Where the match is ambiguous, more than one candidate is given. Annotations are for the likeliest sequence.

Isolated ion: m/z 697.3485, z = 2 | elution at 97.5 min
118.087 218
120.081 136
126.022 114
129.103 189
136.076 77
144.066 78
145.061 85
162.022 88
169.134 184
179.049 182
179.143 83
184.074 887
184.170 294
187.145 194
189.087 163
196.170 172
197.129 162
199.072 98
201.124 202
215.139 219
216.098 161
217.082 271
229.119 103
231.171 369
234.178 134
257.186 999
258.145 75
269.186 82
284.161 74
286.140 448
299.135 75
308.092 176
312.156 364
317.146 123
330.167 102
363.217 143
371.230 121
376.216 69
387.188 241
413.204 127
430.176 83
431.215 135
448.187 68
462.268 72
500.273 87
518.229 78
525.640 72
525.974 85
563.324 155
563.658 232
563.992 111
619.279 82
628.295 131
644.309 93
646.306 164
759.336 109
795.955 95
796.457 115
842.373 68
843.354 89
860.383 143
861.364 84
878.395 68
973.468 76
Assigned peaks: 118.087 (y1), 231.171 (y2), 217.082 (b2), 330.167 (b3), 431.215 (b4), 646.306 (b6), 878.395 (b8), 199.072 (b2-H2O), 312.156 (b3-H2O), 413.204 (b4-H2O), 628.295 (b6-H2O), 759.336 (b7-H2O), 860.383 (b8-H2O), 861.364 (b8-NH3), 973.468 (b9-H2O), 189.087 (a2), 286.140 (int. LGD), 299.135 (int. TNT-H2O), 317.146 (int. TNT), 387.188 (int. TLGD), 448.187 (int. TNTM)
Best hit: DTITNTMTLGDIV (confidence 99%)
Molecular formula: C58H100N14O23S | Theoretical neutral mass: 1392.6806 Da | Error: +1.3 ppm | Cleavages seen: 7 of 12 | Protein: Fatty acid-binding protein, liver (Fabp1, P12710) | Residues: 107-119 | Protein's organism: Mus musculus | Neutral mass: 1392.682 Da | Residues whose order the peaks leave open: D1-T2, N5-T6, M7-T8, L9-D11

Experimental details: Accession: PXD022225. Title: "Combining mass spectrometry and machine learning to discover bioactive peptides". Sample from Mus musculus. Heat-stabilized tissue extracted with 0.5% acetic acid or 6 M urea, 10 kDa MWCO filtration, C8 StageTips, no reduction/alkylation; nano-LC C18 160 min gradient on Q Exactive/QE HF, top6 HCD DDA. Sample conditions: material: liver; strain: C57BL/KS; genotype: Lepr db/+; health: lean control; time: age 15 weeks. Was there a digestion step? No, the peptides were measured without protease treatment. Fragmentation | HCD.